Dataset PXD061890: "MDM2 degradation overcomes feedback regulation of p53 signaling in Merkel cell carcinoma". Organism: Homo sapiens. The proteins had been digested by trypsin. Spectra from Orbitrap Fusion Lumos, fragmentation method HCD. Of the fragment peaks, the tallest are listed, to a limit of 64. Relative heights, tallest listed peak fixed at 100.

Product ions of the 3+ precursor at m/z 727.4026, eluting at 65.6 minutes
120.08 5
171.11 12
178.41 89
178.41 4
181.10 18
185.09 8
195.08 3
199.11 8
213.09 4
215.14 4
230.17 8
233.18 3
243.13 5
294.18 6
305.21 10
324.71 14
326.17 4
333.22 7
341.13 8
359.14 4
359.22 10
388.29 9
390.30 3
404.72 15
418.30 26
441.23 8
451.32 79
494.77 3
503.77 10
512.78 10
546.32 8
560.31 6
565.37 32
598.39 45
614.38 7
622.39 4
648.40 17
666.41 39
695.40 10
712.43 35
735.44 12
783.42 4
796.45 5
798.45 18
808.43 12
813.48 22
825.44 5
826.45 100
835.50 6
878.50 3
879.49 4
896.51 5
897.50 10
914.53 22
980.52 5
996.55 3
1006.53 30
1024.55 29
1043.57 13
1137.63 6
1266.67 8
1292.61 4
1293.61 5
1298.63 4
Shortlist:
#1 (+304.21)-LFTC(+57.02)PTLETTNFK(+304.21) | near certain
PTMs: a TMTpro tag on the N-terminus, carbamidomethylation on C4 and a TMTpro tag on K13; Calculated monoisotopic mass: 2179.1844 Da; Mass error: +0.7 ppm; Matched intensity: 68%; Bond coverage: 11 of 12; Taxon: Homo sapiens; Precursor neutral mass: 2179.186 Da; Order not shown by the fragments: P5-T6
Peak assignments: b4+ at 826.45; y1+ at 451.32; y2+ at 598.39; b3+ at 666.41; y3+ at 712.43; b2+ at 565.37; b6-H2O+ at 1006.53; b6+ at 1024.55; b1+ at 418.30; y5+ at 914.53; y4+ at 813.48; PT-H2O internal at 181.10; a4+ at 798.45; b3-H2O+ at 648.40; y6+ at 1043.57; PT-CO internal at 171.11; y3-NH3+ at 695.40; intact tag at 305.21; y5-NH3+ at 897.50; b8+ at 1266.67; PTLE internal at 441.23; TC(+57.02)P-H2O internal at 341.13; PT internal at 199.11; b7+ at 1137.63; y4-NH3+ at 796.45; y5-H2O+ at 896.51; LE internal at 243.13; F immonium at 120.08; TC(+57.02)P internal at 359.14; TL internal at 215.14; a6+ at 996.55; a1+ at 390.30